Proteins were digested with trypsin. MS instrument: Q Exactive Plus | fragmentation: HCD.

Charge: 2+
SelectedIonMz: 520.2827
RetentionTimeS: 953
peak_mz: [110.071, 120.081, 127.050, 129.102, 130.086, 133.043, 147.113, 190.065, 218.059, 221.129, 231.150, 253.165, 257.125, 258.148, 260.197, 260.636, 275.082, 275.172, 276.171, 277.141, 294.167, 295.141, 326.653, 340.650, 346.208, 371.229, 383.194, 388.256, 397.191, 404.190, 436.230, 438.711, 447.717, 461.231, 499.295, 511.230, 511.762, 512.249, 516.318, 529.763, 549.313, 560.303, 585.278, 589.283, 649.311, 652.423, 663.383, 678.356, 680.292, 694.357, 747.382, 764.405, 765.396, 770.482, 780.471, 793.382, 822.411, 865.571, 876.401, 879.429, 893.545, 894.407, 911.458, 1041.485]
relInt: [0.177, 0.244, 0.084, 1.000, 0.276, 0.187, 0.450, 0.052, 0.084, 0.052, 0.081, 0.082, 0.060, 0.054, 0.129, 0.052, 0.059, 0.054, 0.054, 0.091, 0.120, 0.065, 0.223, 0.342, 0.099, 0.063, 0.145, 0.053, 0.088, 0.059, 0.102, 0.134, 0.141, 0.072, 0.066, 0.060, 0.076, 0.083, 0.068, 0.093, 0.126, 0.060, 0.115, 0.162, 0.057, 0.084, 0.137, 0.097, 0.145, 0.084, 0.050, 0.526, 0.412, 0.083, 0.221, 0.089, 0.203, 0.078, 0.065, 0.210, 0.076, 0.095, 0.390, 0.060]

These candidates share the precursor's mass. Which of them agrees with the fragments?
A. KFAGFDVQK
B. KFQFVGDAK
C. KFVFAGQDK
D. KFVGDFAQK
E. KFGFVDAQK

It is E, KFGFVDAQK. Totals of matched b and y ions: 7 for A, 5 for B, 4 for C, 9 for D and 11 for E.

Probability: 99%
Interpreted peaks: 147.113 [y1], 275.172 [y2], 346.208 [y3], 461.231 [y4], 560.303 [y5], 764.405 [y7], 911.458 [y8], 276.171 [b2], 694.357 [b6], 765.396 [b7], 383.194 [b7(2+)], 129.102 [y1-18], 130.086 [y1-17], 258.148 [y2-17], 447.717 [y8-17(2+)], 747.382 [b7-18], 438.711 [b8-17(2+)], 511.762 [prec-17(2+)], 120.081 [immonium F]